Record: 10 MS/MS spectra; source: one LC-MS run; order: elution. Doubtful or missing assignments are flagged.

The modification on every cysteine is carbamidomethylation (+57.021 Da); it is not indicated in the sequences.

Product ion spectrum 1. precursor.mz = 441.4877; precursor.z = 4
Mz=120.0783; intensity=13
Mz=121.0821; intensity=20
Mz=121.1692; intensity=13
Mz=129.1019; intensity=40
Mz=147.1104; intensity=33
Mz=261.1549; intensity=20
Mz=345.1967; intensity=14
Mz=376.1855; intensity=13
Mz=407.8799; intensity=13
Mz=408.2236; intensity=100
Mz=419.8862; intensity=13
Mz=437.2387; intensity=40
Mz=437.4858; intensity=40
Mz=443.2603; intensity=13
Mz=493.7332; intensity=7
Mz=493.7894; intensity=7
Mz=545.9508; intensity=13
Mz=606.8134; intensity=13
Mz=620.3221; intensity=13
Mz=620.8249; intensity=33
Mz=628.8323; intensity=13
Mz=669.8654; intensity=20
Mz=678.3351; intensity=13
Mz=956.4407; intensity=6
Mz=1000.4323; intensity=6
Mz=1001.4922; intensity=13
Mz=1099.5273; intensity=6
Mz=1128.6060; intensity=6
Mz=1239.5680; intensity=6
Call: RLVEM[Oxidation]KDWPALFNK (medium)
Identified fragments: 120.08 [imm. F], 129.10 [y1-H2O], 147.11 [y1], 261.15 [y2], 345.20 [y6^2], 408.22 [y3], 437.24 [parent-NH3^4], 437.49 [parent-NH3^4+i]

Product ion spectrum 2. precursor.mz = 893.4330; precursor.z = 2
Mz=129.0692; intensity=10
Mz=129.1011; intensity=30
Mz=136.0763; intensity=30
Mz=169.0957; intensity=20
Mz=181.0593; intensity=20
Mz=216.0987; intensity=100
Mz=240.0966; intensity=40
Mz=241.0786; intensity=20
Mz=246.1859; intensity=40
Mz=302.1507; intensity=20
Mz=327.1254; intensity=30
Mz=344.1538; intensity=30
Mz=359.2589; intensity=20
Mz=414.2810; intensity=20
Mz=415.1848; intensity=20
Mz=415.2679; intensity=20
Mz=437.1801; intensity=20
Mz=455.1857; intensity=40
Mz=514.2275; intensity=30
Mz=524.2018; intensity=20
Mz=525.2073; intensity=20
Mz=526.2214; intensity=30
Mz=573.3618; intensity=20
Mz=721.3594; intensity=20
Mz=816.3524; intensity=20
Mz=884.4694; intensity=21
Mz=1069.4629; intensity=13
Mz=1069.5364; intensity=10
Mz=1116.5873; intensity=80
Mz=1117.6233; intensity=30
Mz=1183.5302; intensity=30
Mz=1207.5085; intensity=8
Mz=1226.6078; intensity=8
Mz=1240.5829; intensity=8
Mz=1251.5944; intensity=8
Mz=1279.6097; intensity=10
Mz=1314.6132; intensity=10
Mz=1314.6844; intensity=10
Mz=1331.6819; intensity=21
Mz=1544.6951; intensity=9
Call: [Gln->pyro-Glu]-QQSQSQSQQEADVIVK (fairly high)
Identified fragments: 129.10 [y1-H2O], 240.10 [b2], 246.19 [y2], 327.13 [b3], 344.15 [internal-QSQ], 359.26 [y3], 437.18 [b4-H2O], 455.19 [b4], 524.20 [b5-H2O], 573.36 [y5], 721.36 [y13-H2O^2], 884.47 [y8-NH3], 1116.59 [y10], 1331.68 [y12]

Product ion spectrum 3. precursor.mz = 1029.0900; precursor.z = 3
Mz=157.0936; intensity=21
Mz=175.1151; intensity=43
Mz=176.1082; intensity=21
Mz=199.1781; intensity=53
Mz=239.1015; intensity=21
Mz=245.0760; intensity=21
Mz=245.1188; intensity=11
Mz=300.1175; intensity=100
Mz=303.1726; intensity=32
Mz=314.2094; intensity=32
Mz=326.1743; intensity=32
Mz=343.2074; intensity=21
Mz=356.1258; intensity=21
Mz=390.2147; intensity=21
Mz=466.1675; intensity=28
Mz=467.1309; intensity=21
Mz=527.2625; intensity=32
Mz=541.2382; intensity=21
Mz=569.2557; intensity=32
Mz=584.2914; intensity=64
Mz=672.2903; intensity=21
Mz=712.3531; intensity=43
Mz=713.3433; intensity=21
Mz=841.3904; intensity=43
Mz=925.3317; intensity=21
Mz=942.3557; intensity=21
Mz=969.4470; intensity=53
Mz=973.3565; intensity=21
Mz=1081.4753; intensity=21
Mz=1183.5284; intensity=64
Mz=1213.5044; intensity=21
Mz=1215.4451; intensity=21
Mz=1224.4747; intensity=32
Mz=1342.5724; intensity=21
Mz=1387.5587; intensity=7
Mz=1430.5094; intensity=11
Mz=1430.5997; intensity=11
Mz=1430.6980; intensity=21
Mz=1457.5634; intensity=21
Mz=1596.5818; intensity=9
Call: IISPDLQDEEDEDEDEDEQEQGHSQR (fairly high)
Identified fragments: 199.18 [a2], 245.08 [internal-DE], 300.12 [internal-SPD], 303.17 [y2], 314.21 [b3], 390.21 [y3], 527.26 [y4], 541.24 [y9-NH3^2], 569.26 [internal-PDLQD], 584.29 [y5], 712.35 [y6], 841.39 [y7], 969.45 [y8], 973.36 [y16^2], 1081.48 [y9-NH3], 1213.50 [y10], 1215.45 [y20-NH3^2], 1342.57 [y11], 1457.56 [y12]

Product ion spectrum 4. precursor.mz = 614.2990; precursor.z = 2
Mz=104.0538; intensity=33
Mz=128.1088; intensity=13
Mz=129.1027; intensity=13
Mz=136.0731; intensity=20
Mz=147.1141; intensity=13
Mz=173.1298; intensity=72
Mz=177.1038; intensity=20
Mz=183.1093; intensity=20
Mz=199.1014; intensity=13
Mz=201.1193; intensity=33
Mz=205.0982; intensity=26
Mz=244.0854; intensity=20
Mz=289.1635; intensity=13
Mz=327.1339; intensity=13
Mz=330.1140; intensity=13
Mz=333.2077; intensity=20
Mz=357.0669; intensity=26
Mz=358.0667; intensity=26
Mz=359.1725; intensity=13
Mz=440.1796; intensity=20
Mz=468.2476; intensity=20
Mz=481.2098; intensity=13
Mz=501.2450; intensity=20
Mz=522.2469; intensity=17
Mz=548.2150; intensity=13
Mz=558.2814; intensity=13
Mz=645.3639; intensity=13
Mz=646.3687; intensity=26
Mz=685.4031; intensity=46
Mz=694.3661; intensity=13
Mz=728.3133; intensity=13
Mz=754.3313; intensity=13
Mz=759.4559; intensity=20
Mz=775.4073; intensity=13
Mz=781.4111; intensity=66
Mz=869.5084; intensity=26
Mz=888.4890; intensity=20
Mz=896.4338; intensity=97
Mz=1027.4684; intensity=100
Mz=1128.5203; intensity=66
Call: VTMDSAEYLAK (high)
Identified fragments: 104.05 [imm. M], 129.10 [y1-H2O], 136.07 [imm. Y], 147.11 [y1], 173.13 [a2], 183.11 [b2-H2O], 694.37 [y6], 781.41 [y7], 896.43 [y8], 1027.47 [y9], 1128.52 [y10]

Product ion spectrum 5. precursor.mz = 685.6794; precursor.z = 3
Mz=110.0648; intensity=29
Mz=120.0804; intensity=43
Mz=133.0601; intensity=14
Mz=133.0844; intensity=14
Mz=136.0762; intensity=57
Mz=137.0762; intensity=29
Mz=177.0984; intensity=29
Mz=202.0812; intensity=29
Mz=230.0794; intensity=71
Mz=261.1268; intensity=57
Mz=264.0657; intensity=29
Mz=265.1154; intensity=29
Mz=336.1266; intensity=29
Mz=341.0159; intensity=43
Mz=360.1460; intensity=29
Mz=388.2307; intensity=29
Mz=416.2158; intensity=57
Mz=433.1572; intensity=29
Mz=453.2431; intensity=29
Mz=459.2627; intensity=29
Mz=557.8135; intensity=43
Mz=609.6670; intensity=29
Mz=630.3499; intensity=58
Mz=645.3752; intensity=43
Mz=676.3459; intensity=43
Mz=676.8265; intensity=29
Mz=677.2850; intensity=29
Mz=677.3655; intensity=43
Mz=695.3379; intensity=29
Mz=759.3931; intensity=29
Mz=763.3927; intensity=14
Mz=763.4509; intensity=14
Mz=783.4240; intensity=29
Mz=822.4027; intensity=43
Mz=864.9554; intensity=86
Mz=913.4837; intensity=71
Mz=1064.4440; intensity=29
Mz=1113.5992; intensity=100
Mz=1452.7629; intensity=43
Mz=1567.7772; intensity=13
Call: NDPYLTTHPGGVSASVAAAAR (fairly high)
Identified fragments: 136.08 [imm. Y], 202.08 [a2], 230.08 [b2], 388.23 [y4], 453.24 [internal-LTTH], 459.26 [y5], 645.38 [y7], 676.35 [y15^2], 783.42 [y17^2], 864.96 [y18^2], 913.48 [y19^2], 1113.60 [y13], 1452.76 [y16]

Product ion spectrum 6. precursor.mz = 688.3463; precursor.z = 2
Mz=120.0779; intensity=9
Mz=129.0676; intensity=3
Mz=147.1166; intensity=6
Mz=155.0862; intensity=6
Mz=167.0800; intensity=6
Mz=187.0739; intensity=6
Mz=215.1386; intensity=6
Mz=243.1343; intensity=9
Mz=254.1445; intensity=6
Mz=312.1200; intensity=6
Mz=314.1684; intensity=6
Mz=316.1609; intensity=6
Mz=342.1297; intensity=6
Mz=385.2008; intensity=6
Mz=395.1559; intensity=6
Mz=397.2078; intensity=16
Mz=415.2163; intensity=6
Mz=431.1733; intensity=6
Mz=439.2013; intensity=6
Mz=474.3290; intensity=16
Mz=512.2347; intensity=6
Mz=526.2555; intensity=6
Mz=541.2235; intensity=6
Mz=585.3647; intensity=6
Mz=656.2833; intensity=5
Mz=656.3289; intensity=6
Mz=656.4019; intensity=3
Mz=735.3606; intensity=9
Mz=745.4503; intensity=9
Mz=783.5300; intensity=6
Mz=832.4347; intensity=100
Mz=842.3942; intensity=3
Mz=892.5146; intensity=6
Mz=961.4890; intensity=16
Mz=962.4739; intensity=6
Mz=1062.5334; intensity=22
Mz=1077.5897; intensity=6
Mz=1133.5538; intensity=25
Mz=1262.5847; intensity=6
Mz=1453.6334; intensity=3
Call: IEATEPANFEVR (fairly high)
Identified fragments: 120.08 [imm. F], 215.14 [a2], 243.13 [b2], 314.17 [b3], 397.21 [b4-H2O], 415.22 [b4], 431.17 [internal-EATE], 526.26 [b5-H2O], 832.43 [y7], 961.49 [y8], 1062.53 [y9], 1133.55 [y10], 1262.58 [y11]

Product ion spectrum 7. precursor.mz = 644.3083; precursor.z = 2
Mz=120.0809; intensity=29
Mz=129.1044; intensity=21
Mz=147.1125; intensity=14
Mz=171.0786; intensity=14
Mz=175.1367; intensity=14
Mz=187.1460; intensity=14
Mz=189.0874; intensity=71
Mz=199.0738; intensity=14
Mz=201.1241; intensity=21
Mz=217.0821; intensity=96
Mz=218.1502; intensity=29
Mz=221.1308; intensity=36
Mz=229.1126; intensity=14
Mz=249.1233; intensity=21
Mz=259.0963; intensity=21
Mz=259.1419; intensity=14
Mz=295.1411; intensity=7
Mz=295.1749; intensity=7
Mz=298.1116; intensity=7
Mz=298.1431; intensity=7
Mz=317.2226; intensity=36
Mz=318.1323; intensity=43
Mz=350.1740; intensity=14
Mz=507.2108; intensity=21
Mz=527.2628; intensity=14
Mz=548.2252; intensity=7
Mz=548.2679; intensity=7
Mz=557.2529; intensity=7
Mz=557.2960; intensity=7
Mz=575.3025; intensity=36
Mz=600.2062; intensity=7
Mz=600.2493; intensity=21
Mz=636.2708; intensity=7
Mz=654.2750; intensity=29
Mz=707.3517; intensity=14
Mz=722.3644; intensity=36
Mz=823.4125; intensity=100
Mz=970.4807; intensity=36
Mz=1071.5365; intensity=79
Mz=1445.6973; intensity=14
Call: SETFTFEEVAK (high)
Identified fragments: 120.08 [imm. F], 147.11 [y1], 189.09 [a2], 199.07 [b2-H2O], 201.12 [y2-NH3], 217.08 [b2], 218.15 [y2], 249.12 [internal-TF], 317.22 [y3], 318.13 [b3], 507.21 [internal-TFEE], 527.26 [y9-H2O^2], 548.23 [b5-H2O], 557.30 [y5-H2O], 575.30 [y5], 722.36 [y6], 823.41 [y7], 970.48 [y8], 1071.54 [y9]

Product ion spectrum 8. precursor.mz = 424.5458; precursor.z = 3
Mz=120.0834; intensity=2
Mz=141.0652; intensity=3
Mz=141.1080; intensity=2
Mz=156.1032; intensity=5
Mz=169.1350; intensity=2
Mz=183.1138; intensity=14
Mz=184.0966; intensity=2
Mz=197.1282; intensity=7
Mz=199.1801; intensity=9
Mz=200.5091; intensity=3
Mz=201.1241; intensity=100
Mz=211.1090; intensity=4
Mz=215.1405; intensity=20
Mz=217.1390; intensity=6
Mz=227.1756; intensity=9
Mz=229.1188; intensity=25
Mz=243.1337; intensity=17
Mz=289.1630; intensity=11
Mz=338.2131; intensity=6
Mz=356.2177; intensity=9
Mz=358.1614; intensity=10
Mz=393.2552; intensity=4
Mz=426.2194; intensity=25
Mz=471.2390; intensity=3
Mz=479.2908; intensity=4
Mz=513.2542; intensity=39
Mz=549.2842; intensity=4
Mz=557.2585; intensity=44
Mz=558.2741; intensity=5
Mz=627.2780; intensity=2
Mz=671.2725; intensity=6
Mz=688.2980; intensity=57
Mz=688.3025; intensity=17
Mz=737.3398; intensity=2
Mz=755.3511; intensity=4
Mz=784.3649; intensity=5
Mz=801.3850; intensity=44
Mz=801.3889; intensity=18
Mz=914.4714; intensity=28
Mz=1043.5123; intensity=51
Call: DLELLMMHNR (high)
Identified fragments: 199.18 [internal-LL-CO], 201.12 [a2], 211.11 [b2-H2O], 215.14 [internal-LE-CO], 227.18 [internal-LL], 229.12 [b2], 243.13 [internal-LE], 289.16 [y2], 356.22 [internal-LEL], 358.16 [b3], 426.22 [y3], 471.24 [b4], 513.25 [y8-H2O^2], 557.26 [y4], 671.27 [y5-NH3], 688.30 [y5], 784.36 [y6-NH3], 801.39 [y6], 914.47 [y7], 1043.51 [y8]

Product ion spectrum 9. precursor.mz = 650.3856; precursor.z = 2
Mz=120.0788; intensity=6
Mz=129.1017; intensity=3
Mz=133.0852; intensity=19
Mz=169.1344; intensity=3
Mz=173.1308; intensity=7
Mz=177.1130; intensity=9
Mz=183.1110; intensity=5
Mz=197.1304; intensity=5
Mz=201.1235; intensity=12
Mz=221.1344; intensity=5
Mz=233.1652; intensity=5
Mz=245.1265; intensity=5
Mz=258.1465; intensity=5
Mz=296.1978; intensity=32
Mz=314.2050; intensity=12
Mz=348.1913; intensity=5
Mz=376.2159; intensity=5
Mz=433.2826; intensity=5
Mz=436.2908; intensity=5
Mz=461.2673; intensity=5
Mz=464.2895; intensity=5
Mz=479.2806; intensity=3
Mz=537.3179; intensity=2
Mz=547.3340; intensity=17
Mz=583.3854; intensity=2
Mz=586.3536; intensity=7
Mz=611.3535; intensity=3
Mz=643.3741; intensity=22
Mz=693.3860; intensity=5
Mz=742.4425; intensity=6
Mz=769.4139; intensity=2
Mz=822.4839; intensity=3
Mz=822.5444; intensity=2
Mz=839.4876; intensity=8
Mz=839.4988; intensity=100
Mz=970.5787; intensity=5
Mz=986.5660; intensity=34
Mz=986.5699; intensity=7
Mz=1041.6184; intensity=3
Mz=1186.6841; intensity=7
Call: ISIFPVGPITQK (high)
Identified fragments: 120.08 [imm. F], 129.10 [y1-H2O], 173.13 [a2], 183.11 [b2-H2O], 201.12 [b2], 245.13 [internal-FP], 258.15 [y2-NH3], 296.20 [b3-H2O], 314.21 [b3], 348.19 [internal-SIF], 376.22 [y3], 433.28 [a4], 461.27 [b4], 586.35 [y5], 643.37 [y6], 742.44 [y7], 822.48 [y8-NH3], 839.50 [y8], 986.57 [y9], 1186.68 [y11]

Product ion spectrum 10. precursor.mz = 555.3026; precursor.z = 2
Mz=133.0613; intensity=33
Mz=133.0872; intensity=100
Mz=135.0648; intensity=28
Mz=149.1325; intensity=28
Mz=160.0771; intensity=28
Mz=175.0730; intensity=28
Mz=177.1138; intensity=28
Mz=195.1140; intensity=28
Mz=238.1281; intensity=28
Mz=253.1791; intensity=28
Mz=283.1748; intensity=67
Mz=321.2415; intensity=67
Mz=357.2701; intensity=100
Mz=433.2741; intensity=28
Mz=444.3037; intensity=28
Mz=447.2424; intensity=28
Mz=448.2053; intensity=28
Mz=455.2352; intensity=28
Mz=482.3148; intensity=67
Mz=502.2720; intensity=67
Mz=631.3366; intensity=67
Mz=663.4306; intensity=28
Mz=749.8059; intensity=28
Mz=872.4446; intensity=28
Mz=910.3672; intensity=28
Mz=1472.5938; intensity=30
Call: unknown

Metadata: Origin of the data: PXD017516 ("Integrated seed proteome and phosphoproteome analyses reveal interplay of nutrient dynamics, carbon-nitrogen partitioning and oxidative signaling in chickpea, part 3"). In terms of species, the sample is from Cicer arietinum. The sample: material: seed; extract: TiO2 phosphopeptide enrichment. Enzyme: trypsin. The instrument was TripleTOF 6600.